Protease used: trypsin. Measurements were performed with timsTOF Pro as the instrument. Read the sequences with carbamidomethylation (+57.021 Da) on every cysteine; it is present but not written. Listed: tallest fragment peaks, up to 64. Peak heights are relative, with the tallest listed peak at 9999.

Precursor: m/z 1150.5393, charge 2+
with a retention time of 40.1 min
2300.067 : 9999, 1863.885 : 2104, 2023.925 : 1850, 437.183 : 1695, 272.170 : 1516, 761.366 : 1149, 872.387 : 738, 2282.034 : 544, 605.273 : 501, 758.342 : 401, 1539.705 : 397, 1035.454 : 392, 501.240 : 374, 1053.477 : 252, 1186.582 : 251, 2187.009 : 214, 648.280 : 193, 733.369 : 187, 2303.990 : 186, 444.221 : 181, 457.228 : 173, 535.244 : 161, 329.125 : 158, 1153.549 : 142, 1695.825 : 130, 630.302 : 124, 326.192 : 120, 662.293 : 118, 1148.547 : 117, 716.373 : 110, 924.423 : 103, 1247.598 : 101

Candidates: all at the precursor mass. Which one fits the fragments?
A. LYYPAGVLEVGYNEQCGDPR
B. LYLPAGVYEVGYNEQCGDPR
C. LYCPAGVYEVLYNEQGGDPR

The peptide is LYCPAGVYEVLYNEQGGDPR (C). How many b and y ions match? 4 for A, 4 for B and 19 for C.

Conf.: 99%
Ions assigned: 2300.067 p | 1863.885 y17 | 2023.925 y18 | 437.183 b3 | 272.170 y2 | 761.366 b7 | 872.387 y8 | 605.273 b5 | 758.342 y7 | 1539.705 y13 | 1035.454 y9 | 501.240 y5 | 1053.477 b9 | 2187.009 y19 | 733.369 a7 | 444.221 y4 | 329.125 CPA internal | 1695.825 y15 | 662.293 b6 | 1148.547 y10 | 924.423 b8 | 1247.598 y11